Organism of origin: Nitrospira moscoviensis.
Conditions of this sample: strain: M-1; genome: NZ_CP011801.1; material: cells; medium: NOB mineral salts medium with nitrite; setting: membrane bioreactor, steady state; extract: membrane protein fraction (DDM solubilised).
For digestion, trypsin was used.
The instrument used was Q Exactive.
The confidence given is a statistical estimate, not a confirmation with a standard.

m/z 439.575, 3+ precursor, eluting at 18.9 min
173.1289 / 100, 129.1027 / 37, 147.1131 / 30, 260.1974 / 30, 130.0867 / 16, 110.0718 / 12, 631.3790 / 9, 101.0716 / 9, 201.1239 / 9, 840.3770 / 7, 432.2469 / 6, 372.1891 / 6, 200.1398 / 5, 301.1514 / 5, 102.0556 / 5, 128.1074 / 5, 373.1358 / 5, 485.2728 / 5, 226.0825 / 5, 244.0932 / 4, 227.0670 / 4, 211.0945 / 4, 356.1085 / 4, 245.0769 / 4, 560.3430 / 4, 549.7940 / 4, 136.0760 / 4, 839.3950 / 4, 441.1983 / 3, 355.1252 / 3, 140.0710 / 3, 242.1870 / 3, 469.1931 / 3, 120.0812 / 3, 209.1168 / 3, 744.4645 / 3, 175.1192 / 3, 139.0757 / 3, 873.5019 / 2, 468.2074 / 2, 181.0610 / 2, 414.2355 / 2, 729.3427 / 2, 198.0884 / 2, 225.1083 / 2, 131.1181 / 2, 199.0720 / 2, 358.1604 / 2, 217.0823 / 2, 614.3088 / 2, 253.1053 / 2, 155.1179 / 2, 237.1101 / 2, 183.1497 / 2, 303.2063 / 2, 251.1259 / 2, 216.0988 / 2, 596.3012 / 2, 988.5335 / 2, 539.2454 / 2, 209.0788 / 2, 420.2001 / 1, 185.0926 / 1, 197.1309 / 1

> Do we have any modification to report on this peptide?
Nope.

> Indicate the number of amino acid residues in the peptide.
It has 12 residues.

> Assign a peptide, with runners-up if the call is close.
SLQDEIAKGDIK - 99%

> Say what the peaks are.
101.0716 → imm. Q
102.0556 → imm. E
129.1027 → y1-H2O
130.0867 → y1-NH3
147.1131 → y1
173.1289 → a2
200.1398 → internal AK
201.1239 → b2
216.0988 → internal QD-CO
217.0823 → internal DE-CO
227.0670 → internal DE-H2O
242.1870 → y2-H2O
244.0932 → internal QD
245.0769 → internal DE
260.1974 → y2
301.1514 → internal KGD
355.1252 → internal QDE-H2O
358.1604 → internal DEI
372.1891 → internal AKGD
373.1358 → internal QDE
414.2355 → y4-H2O
432.2469 → y4
549.7940 → y10-H2O^2
560.3430 → y5
631.3790 → y6
744.4645 → y7
873.5019 → y8
988.5335 → y9